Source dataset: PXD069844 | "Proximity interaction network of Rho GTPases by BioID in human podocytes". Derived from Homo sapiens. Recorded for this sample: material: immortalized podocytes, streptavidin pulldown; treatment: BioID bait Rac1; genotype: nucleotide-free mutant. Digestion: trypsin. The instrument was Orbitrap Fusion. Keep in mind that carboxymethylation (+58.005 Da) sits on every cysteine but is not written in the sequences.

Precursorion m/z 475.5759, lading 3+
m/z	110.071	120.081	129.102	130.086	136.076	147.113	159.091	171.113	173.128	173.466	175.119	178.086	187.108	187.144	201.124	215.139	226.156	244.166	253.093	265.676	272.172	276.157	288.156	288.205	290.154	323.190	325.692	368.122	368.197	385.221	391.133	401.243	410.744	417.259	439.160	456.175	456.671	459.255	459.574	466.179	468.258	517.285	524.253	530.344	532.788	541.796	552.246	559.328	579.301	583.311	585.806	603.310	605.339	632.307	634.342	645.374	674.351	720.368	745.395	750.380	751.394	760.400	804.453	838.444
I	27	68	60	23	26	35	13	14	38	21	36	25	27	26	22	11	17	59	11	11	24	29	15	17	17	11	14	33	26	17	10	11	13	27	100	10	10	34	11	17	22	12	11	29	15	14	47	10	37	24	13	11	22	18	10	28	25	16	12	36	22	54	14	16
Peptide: (fo)-SHDAIIDDLNRK 85%
Mods: formylation on the N-terminus | Formula: C59H97N19O22 | Calculated mass: 1423.7056 Da | Share of listed intensity explained: 33% | Bond coverage: 9 of 11 | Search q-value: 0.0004 | From protein: Uveal autoantigen with coiled-coil domains and ankyrin repeats (UACA, Q9BZF9) | Position in protein: 756-767 | Taxon: Homo sapiens | Precursor neutral mass: 1423.706 Da | Residues whose order the peaks leave open: S1-H2, N10-R11
Annotation:
* 439.160 = b4
* 129.102 = y1-H2O
* 760.400 = y6
* 552.246 = b5
* 147.113 = y1
* 368.122 = b3
* 530.344 = y4
* 645.374 = y5
* 417.259 = y3
* 110.071 = immonium H
* 130.086 = y1-NH3
* 323.190 = y5++
* 253.093 = b2
* 524.253 = a5
* 265.676 = y4++